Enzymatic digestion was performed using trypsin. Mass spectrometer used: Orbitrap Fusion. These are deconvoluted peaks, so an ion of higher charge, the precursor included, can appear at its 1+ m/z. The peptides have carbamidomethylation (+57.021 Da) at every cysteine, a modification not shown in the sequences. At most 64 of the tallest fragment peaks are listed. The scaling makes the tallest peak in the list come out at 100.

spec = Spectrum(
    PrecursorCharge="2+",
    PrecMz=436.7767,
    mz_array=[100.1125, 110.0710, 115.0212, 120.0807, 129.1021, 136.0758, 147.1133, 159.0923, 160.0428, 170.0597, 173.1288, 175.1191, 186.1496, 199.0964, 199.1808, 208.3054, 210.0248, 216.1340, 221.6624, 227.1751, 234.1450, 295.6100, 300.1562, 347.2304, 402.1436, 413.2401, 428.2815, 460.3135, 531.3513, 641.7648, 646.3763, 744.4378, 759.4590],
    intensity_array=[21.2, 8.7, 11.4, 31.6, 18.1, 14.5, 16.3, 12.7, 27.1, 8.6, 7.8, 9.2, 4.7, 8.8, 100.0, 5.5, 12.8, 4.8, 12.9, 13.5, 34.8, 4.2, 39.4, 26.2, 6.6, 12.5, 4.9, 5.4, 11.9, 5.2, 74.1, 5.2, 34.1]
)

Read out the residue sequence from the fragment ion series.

The uncharged mass of the precursor at m/z 436.7767 (2+) is 871.539 Da.

y ladder as read from the C-terminus, with water plus a proton (19.018) as the base:
y1 147.1133: +128.0955 = K
y2 234.1450: +87.0317 = S
y3 347.2304: +113.0854 = L/I
y4 460.3135: +113.0831 = L/I
y5 531.3513: +71.0378 = A
y6 646.3763: +115.0250 = D
y7 759.4590: +113.0827 = L/I
The gap from the last y ion to the whole peptide (MH+) is 113.09, which corresponds to L/I

The b series is read from the N-terminus and starts from a proton (1.007):
b2 227.1751: +226.1678 = possibly L/I + L/I
b(n) 413.2401: +186.0650 = possibly W, or A + D, or E + G (order not shown)

The matched peptide is LLDALLSK, calculated mass 871.538 Da. The mass differences alone cannot distinguish L from I.

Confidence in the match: high, 99%
Peak assignments: y(1) at 147.1133; y(2) at 234.1450; y(3) at 347.2304; y(4) at 460.3135; y(5) at 531.3513; y(6) at 646.3763; y(7) at 759.4590; b(2) at 227.1751; b(4) at 413.2401; y(1)-H2O at 129.1021; y(2)-H2O at 216.1340; a(2) at 199.1808; int LDA at 300.1562